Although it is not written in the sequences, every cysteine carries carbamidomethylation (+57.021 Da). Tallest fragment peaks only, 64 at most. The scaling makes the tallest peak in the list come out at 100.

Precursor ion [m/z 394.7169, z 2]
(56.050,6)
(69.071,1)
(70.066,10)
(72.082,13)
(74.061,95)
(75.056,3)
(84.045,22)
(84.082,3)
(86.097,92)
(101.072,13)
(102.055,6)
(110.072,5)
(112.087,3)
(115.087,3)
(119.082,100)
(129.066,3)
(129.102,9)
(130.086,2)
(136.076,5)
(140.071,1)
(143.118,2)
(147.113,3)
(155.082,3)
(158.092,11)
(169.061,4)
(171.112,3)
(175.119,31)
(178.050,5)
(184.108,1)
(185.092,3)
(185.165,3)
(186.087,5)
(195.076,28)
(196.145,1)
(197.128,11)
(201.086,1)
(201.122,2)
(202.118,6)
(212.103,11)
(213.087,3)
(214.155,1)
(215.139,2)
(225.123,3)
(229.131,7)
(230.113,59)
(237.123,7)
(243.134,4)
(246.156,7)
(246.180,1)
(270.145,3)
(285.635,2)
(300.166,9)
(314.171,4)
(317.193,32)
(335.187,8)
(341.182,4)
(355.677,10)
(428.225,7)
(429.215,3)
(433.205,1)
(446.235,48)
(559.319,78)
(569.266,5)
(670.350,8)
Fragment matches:
  175.119 y1
  246.156 y2
  317.193 y3
  446.235 y4
  559.319 y5
  230.113 b2
  158.092 y1-NH3
  229.131 y2-NH3
  300.166 y3-NH3
  428.225 y4-H2O
  670.350 y6-NH3
  335.187 y6-H2O 2+
  212.103 b2-H2O
  213.087 b2-NH3
  74.061 a1
  202.118 a2
  201.086 internal EA
  215.139 internal IE-CO
  225.123 internal IE-H2O
  243.134 internal IE
  314.171 internal IEA
  84.045 immonium E-H2O
  86.097 immonium L/I
  101.072 immonium Q
  102.055 immonium E
  112.087 immonium R-NH3
Proposed sequence: TQIEAAR
Conf.: very high
Other candidates: none
Mods: none | Precursor mass error: +0.5 ppm | Explained intensity: 67% | Backbone bonds with an ion: 5 of 6 | Measured neutral mass: 787.419 Da | Residues whose order the peaks leave open: T1-Q2

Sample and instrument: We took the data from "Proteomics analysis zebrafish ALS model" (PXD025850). Sample species: Danio rerio. Experimental condition: material: whole larvae; time: 6 days post fertilization. Enzyme used for proteolysis: trypsin. Mass spectrometer: Q Exactive.